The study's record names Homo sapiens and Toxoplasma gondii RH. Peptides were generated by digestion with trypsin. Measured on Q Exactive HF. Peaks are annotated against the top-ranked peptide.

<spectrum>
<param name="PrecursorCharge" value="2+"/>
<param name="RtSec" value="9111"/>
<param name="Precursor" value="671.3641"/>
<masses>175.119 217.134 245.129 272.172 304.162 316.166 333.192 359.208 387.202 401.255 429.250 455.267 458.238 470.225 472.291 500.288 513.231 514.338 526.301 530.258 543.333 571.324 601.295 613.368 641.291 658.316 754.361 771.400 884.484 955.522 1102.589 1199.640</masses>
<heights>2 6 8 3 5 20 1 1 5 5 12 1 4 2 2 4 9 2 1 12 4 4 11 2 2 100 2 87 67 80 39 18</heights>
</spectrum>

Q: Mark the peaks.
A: 175.119 y1; 304.162 y2; 530.258 y4; 601.295 y5; 658.316 y6; 771.400 y7; 884.484 y8; 955.522 y9; 1102.589 y10; 1199.640 y11; 387.202 b4; 458.238 b5; 571.324 b6; 513.231 y4-NH3; 641.291 y6-NH3; 359.208 a4; 543.333 a6; 217.134 internal-PF-CO; 245.129 internal-PF; 316.166 internal-APF; 429.250 internal-PFAL

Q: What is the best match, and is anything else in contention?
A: AAPFALLGAPEER - 99%

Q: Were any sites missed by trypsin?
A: No missed sites.

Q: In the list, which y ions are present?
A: y1, y2, y4, y5, y6, y7, y8, y9, y10 and y11.

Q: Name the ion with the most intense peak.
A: The ion y6 gives the peak at m/z 658.316; it corresponds to the last 6 residues (GAPEER), charge 1+.